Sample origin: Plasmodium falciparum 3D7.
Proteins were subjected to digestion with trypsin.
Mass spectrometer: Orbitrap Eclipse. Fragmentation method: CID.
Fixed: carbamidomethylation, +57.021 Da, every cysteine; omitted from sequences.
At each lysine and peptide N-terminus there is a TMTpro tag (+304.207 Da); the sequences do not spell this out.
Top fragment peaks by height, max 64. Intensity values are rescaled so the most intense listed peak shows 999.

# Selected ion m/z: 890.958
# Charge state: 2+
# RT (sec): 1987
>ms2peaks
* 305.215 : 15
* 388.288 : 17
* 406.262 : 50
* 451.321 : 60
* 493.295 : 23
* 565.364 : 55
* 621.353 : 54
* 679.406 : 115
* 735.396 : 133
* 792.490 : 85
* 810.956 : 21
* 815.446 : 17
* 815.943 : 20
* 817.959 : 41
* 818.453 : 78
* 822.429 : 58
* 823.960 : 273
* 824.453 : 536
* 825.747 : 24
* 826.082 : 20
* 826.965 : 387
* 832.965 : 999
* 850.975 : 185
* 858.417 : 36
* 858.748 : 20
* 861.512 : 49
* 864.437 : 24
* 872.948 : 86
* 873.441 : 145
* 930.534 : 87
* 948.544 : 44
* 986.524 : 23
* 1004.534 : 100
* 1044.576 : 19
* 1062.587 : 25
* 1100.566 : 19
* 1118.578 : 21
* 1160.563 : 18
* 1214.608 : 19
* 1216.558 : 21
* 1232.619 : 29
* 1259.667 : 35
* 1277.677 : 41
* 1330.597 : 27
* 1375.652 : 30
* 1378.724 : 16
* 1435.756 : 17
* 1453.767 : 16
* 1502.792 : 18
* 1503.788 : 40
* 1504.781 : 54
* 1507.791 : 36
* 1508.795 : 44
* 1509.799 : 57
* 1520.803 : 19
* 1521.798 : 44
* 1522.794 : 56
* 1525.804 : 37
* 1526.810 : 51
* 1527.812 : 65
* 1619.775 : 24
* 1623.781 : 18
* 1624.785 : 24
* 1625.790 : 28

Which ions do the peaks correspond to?
451.321 [y1 +K], 565.364 [y2 +N], 679.406 [y3 +N], 792.490 [y4 +I], 1160.563 [y7 +NSS(+79.97)], 1375.652 [y9 +SQ], 406.262 [b1 +T], 493.295 [b2 +S], 621.353 [b3 +Q], 735.396 [b4 +N], 822.429 [b5 +S], 1216.558 [b8 +S(+79.97)IN], 1330.597 [b9 +N], 861.512 [y5-98], 948.544 [y6-98], 1062.587 [y7-98], 1277.677 [y9-98], 1004.534 [b7-98], 1118.578 [b8-98], 1232.619 [b9-98], 305.215 [intact tag]

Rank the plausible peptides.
{"TSQNSS(+79.97)INNK": "99%"}